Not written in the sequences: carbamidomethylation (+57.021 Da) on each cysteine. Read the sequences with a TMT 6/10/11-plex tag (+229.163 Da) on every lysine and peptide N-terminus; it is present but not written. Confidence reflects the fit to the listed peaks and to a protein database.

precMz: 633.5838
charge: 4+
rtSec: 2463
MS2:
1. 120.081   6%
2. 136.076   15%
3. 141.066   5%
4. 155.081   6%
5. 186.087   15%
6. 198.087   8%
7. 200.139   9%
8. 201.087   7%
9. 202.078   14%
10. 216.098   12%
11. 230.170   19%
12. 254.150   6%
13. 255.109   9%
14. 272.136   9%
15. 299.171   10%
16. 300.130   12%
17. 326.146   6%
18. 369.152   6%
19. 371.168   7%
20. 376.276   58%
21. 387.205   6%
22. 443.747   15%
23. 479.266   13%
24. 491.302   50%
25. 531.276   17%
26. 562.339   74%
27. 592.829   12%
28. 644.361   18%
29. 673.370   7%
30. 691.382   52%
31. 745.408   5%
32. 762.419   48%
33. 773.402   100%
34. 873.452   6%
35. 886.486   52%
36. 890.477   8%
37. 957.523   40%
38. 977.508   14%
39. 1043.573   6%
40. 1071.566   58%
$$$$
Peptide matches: {"WDLELANIAGGGGASQAEADK": "99%"}
Calculated mass: 2530.3069 Da; Precursor mass error: -0.3 ppm; Bonds covered: 13 of 20; Protein: Tetratricopeptide repeat protein (EU348_01945, A0A411DI06); Precursor neutral mass: 2530.306 Da
Ions assigned:
186.087,internal AN
198.087,internal SQ-18
201.087,internal AE
216.098,internal SQ
230.170,intact tag
299.171,internal LAN
376.276,y1
491.302,y2
531.276,b2
562.339,y3
644.361,b3
673.370,y4-18
691.382,y4
745.408,a4
762.419,y5
773.402,b4
873.452,y6-17
886.486,b5
890.477,y6
957.523,b6
977.508,y7
1043.573,a7
1071.566,b7

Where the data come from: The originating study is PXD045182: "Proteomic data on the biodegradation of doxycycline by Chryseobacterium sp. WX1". Source organism: Chryseobacterium sp. P567. Proteolysis was carried out with trypsin. Setup: Orbitrap Exploris 480, HCD.